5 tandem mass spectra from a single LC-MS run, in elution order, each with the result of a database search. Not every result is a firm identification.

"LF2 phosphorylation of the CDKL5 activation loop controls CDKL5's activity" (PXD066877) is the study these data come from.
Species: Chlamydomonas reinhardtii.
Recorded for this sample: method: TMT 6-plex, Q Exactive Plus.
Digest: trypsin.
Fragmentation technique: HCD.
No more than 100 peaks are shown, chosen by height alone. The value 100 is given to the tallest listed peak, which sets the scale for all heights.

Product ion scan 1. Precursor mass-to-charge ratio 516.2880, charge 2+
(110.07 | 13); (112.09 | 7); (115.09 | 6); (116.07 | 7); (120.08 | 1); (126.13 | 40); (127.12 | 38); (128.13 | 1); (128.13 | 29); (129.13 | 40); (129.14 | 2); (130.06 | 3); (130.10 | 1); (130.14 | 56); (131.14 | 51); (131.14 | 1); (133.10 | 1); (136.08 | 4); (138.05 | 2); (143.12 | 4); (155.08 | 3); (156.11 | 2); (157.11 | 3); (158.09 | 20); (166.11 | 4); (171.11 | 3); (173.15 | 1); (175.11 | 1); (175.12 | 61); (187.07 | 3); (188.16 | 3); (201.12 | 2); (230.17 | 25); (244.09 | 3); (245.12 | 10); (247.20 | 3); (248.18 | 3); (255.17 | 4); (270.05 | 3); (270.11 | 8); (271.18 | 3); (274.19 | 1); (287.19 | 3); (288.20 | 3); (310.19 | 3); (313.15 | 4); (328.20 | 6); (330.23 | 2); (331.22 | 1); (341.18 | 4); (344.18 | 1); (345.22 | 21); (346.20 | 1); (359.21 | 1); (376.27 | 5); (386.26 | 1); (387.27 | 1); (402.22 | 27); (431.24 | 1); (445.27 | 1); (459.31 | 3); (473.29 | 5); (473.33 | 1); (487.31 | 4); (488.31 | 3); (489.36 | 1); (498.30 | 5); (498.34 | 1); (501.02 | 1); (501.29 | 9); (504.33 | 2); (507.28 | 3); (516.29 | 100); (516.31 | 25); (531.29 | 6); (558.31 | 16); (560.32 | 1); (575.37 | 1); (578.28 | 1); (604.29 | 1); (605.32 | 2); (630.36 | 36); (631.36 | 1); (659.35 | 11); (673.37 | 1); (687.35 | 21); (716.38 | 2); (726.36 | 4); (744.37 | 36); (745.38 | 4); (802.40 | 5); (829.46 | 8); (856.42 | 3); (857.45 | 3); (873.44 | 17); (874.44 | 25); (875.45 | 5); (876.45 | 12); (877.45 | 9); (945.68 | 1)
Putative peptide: (+229.16)-GDVGEGLR (highly likely)
Identified fragments: 175.12 -> y1; 288.20 -> y2; 345.22 -> y3; 531.29 -> y5; 630.36 -> y6; 287.19 -> b1; 402.22 -> b2; 501.29 -> b3; 558.31 -> b4; 687.35 -> b5; 744.37 -> b6; 857.45 -> b7; 157.11 -> y1-H2O; 158.09 -> y1-NH3; 271.18 -> y2-NH3; 328.20 -> y3-NH3; 726.36 -> b6-H2O; 473.29 -> a3; 659.35 -> a5; 829.46 -> a7; 507.28 -> parent-H2O 2+; 516.29 -> parent 2+; 143.12 -> internal GL-CO; 171.11 -> internal GL; 187.07 -> internal GE; 244.09 -> internal GEG; 112.09 -> immonium R-NH3; 230.17 -> tag ion; 126.13 -> reporter ion; 127.12 -> reporter ion; 128.13 -> reporter ion; 128.13 -> reporter ion; 129.13 -> reporter ion; 129.14 -> reporter ion; 130.14 -> reporter ion; 131.14 -> reporter ion; 131.14 -> reporter ion; 631.36 -> y6 isotope; 745.38 -> b6 isotope

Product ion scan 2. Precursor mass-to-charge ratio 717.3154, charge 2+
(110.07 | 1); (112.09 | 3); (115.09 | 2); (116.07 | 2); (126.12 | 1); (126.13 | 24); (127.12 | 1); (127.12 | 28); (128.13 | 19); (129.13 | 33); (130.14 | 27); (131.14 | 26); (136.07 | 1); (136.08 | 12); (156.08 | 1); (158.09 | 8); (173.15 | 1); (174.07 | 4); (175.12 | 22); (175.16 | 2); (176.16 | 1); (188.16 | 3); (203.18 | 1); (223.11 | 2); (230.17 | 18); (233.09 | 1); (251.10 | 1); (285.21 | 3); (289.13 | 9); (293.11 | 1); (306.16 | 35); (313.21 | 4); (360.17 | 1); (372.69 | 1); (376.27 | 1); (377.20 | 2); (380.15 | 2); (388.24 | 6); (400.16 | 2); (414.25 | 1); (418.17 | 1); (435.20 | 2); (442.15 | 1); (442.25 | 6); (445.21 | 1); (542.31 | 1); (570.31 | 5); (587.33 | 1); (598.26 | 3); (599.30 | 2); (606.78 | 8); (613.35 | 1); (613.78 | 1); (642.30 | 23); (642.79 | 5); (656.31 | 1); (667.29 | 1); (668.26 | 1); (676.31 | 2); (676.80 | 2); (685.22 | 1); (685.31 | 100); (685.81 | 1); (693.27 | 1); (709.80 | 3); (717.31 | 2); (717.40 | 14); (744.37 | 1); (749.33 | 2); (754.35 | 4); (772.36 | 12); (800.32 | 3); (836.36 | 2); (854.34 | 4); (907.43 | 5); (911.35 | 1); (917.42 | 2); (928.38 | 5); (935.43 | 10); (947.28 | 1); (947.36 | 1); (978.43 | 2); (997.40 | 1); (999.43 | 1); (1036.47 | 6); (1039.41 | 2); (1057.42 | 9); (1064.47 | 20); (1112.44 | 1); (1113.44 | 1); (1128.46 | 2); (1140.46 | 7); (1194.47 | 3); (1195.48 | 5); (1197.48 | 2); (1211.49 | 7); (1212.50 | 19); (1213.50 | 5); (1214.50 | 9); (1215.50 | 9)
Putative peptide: (+229.16)-M(+15.99)EQDSYEMR (almost certain)
Identified fragments: 175.12 -> y1; 306.16 -> y2; 435.20 -> y3; 598.26 -> y4; 800.32 -> y6; 928.38 -> y7; 1057.42 -> y8; 377.20 -> b1; 749.33 -> b4; 836.36 -> b5; 999.43 -> b6; 1128.46 -> b7; 158.09 -> y1-NH3; 289.13 -> y2-NH3; 418.17 -> y3-NH3; 667.29 -> y5-H2O; 668.26 -> y5-NH3; 911.35 -> y7-NH3; 1039.41 -> y8-H2O; 442.25 -> b2-CH4SO; 570.31 -> b3-CH4SO; 772.36 -> b5-CH4SO; 935.43 -> b6-CH4SO; 1064.47 -> b7-CH4SO; 685.31 -> parent-CH4SO 2+; 717.31 -> parent 2+; 380.15 -> internal SYE; 112.09 -> immonium R-NH3; 136.08 -> immonium Y; 230.17 -> tag ion; 126.12 -> reporter ion; 126.13 -> reporter ion; 127.12 -> reporter ion; 127.12 -> reporter ion; 128.13 -> reporter ion; 129.13 -> reporter ion; 130.14 -> reporter ion; 131.14 -> reporter ion; 685.81 -> parent-CH4SO 2+ isotope

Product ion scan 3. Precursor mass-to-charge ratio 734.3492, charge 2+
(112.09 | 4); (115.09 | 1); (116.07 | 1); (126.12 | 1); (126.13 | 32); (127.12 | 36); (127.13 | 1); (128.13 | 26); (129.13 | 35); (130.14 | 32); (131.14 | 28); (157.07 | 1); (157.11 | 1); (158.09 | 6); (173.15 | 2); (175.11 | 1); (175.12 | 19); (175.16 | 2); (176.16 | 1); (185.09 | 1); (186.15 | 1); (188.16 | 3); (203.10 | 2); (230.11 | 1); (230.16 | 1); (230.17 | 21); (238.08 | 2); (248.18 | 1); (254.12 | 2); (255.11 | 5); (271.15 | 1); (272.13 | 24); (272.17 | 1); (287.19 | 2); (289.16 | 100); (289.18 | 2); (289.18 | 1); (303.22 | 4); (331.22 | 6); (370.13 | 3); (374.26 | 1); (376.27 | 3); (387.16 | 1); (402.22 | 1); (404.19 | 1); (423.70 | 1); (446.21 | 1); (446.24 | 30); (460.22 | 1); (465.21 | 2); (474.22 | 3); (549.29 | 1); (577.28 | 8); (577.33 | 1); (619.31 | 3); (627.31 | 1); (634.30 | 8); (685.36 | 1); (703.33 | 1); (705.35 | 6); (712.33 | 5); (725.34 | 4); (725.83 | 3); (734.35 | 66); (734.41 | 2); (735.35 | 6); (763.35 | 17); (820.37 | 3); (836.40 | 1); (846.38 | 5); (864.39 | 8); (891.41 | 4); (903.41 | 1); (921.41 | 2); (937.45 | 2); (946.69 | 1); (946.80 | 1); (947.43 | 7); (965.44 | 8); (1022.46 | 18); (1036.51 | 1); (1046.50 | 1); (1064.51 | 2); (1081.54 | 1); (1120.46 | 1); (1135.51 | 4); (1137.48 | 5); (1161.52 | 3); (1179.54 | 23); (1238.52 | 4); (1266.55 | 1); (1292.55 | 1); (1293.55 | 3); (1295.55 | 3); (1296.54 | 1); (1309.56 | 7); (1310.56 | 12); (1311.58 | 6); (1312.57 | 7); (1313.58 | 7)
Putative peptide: (+229.16)-TDMGETTVDNR (almost certain)
Identified fragments: 175.12 -> y1; 289.16 -> y2; 404.19 -> y3; 705.35 -> y6; 891.41 -> y8; 446.21 -> y8 2+; 1022.46 -> y9; 1137.48 -> y10; 331.22 -> b1; 446.24 -> b2; 577.28 -> b3; 634.30 -> b4; 763.35 -> b5; 864.39 -> b6; 965.44 -> b7; 1064.51 -> b8; 1179.54 -> b9; 157.11 -> y1-H2O; 158.09 -> y1-NH3; 271.15 -> y2-H2O; 272.13 -> y2-NH3; 387.16 -> y3-NH3; 1120.46 -> y10-NH3; 846.38 -> b6-H2O; 947.43 -> b7-H2O; 1046.50 -> b8-H2O; 1161.52 -> b9-H2O; 303.22 -> a1; 549.29 -> a3; 735.35 -> a5; 836.40 -> a6; 937.45 -> a7; 1036.51 -> a8; 725.34 -> parent-H2O 2+; 725.83 -> parent-NH3 2+; 734.35 -> parent 2+; 185.09 -> internal TT-H2O; 203.10 -> internal TT; 112.09 -> immonium R-NH3; 230.17 -> tag ion; 126.12 -> reporter ion; 126.13 -> reporter ion; 127.12 -> reporter ion; 127.13 -> reporter ion; 128.13 -> reporter ion; 129.13 -> reporter ion; 130.14 -> reporter ion; 131.14 -> reporter ion

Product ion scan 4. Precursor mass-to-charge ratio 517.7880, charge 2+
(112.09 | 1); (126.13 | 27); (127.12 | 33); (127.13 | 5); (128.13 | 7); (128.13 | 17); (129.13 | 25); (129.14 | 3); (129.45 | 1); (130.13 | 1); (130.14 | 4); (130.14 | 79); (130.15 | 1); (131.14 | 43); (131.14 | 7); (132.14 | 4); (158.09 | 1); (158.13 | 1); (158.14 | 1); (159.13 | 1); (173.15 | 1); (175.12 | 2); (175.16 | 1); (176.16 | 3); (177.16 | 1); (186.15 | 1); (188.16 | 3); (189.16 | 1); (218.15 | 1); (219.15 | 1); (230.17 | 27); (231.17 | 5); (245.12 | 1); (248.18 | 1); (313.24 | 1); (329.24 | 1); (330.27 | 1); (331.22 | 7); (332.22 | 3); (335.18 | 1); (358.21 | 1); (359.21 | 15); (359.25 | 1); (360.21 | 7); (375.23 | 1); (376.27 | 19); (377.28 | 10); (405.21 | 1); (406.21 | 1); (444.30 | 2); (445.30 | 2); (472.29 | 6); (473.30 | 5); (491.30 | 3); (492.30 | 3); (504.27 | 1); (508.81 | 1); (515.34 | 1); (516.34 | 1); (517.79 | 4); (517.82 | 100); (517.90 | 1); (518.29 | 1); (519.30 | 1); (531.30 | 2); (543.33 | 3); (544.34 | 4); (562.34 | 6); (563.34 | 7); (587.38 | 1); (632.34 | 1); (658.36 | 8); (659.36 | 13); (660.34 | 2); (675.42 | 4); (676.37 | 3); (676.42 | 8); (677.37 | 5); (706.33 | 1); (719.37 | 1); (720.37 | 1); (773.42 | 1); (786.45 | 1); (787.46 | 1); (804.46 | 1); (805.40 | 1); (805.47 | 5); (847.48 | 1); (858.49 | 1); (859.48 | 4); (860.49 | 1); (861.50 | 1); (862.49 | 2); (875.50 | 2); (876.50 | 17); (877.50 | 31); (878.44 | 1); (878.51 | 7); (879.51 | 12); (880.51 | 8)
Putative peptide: (+229.16)-VSDELSR (less likely)
Identified fragments: 175.12 -> y1; 375.23 -> y3; 504.27 -> y4; 706.33 -> y6; 329.24 -> b1; 531.30 -> b3; 660.34 -> b4; 773.42 -> b5; 158.09 -> y1-NH3; 245.12 -> y2-NH3; 358.21 -> y3-NH3; 632.34 -> a4; 517.79 -> parent 2+; 112.09 -> immonium R-NH3; 230.17 -> tag ion; 126.13 -> reporter ion; 127.12 -> reporter ion; 127.13 -> reporter ion; 128.13 -> reporter ion; 128.13 -> reporter ion; 129.13 -> reporter ion; 129.14 -> reporter ion; 130.13 -> reporter ion; 130.14 -> reporter ion; 130.14 -> reporter ion; 131.14 -> reporter ion; 131.14 -> reporter ion; 132.14 -> reporter ion isotope; 231.17 -> tag ion isotope; 518.29 -> parent 2+ isotope

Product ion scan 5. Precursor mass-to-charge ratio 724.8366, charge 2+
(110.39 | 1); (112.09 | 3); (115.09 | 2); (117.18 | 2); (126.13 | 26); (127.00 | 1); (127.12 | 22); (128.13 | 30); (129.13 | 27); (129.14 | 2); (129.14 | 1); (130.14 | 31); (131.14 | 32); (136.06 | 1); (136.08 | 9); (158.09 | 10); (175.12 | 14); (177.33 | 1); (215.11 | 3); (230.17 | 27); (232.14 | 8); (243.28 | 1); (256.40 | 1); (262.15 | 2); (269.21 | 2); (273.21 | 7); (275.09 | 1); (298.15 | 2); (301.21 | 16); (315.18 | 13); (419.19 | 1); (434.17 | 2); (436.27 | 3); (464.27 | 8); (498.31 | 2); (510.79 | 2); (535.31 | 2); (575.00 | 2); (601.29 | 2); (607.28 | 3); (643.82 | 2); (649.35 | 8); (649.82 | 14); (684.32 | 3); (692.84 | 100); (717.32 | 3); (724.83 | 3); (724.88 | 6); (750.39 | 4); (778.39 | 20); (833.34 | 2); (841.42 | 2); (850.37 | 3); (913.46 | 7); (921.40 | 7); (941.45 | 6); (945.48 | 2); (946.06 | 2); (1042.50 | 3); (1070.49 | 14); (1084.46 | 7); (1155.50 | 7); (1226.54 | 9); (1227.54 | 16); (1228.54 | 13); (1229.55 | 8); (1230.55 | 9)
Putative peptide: (+229.16)-AYANEYEM(+15.99)GR (almost certain)
Identified fragments: 175.12 -> y1; 232.14 -> y2; 301.21 -> b1; 464.27 -> b2; 535.31 -> b3; 649.35 -> b4; 778.39 -> b5; 941.45 -> b6; 1070.49 -> b7; 158.09 -> y1-NH3; 215.11 -> y2-NH3; 315.18 -> y3-CH4SO; 607.28 -> y5-CH4SO; 850.37 -> y7-CH4SO; 921.40 -> y8-CH4SO; 1084.46 -> y9-CH4SO; 273.21 -> a1; 436.27 -> a2; 750.39 -> a5; 913.46 -> a6; 1042.50 -> a7; 692.84 -> parent-CH4SO 2+; 112.09 -> immonium R-NH3; 136.08 -> immonium Y; 230.17 -> tag ion; 126.13 -> reporter ion; 127.12 -> reporter ion; 128.13 -> reporter ion; 129.13 -> reporter ion; 129.14 -> reporter ion; 129.14 -> reporter ion; 130.14 -> reporter ion; 131.14 -> reporter ion